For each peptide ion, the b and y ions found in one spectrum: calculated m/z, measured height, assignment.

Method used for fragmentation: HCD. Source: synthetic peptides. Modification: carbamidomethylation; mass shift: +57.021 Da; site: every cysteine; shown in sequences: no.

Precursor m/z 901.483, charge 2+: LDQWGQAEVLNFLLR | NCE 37
175.119/300 y1
229.118/200 b2
288.203/110 y2
357.177/330 b3
401.287/100 y3
543.256/90 b4
548.355/100 y4
600.278/60 b5
662.398/210 y5
728.336/20 b6
775.482/310 y6
874.551/370 y7
1003.594/490 y8
1074.631/630 y9
1202.689/230 y10
1259.711/1000 y11
1445.790/290 y12

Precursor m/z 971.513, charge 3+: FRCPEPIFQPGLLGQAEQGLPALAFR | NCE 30
175.119/200 y1
304.177/60 b2
322.187/100 y2
337.703/50 y6^2+
393.224/210 y3
394.181/20 b6^2+
450.723/30 b7^2+
464.207/50 b3
506.309/50 y4
524.258/50 b8^2+
577.346/30 y5
588.287/180 b9^2+
665.324/130 b11^2+
674.398/1000 y6
690.303/250 b5
721.866/100 b12^2+
778.408/110 b13^2+
787.482/110 y7
806.919/30 b14^2+
844.504/480 y8
869.486/240 y17^2+
870.948/30 b15^2+
900.440/320 b7
906.467/60 b16^2+
972.562/520 y9
1047.508/230 b8
1101.605/330 y10
1172.642/380 y11
1175.567/710 b9
1300.701/110 y12
1329.641/60 b11
1357.722/380 y13
1442.725/90 b12
1470.806/100 y14
1555.809/60 b13
1737.965/60 y17

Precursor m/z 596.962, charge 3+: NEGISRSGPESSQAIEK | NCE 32
147.113/60 y1
244.093/210 b2
276.155/80 y2
301.114/80 b3
389.239/40 y3
460.277/50 y4
494.751/40 y9^2+
588.335/30 y5
644.828/30 y12^2+
675.367/40 y6
688.344/390 y13^2+
744.886/130 y14^2+
762.399/100 y7
773.397/1000 y15^2+
801.385/20 b8
837.918/80 y16^2+
891.442/30 y8
988.495/20 y9
1045.516/10 y10
1132.548/10 y11

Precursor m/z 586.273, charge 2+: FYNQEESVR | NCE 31
175.119/130 y1
274.187/40 y2
311.139/190 b2
361.219/130 y3
374.185/20 y6^2+
425.182/50 b3
431.207/60 y7^2+
490.262/180 y4
512.738/50 y8^2+
553.241/10 b4
619.305/320 y5
747.363/290 y6
861.406/1000 y7
1024.469/150 y8

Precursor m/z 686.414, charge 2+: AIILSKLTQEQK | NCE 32
147.113/200 y1
185.128/970 b2
275.171/180 y2
298.213/1000 b3
404.214/80 y3
411.297/160 b4
437.753/60 y7^2+
481.269/180 y8^2+
498.329/80 b5
532.273/130 y4
537.811/390 y9^2+
594.353/670 y10^2+
626.424/40 b6
633.320/390 y5
650.895/80 y11^2+
739.508/90 b7
746.404/450 y6
840.555/40 b8
874.499/320 y7
961.531/950 y8
968.614/30 b9
1074.615/630 y9
1097.656/50 b10
1187.699/300 y10
1225.715/20 b11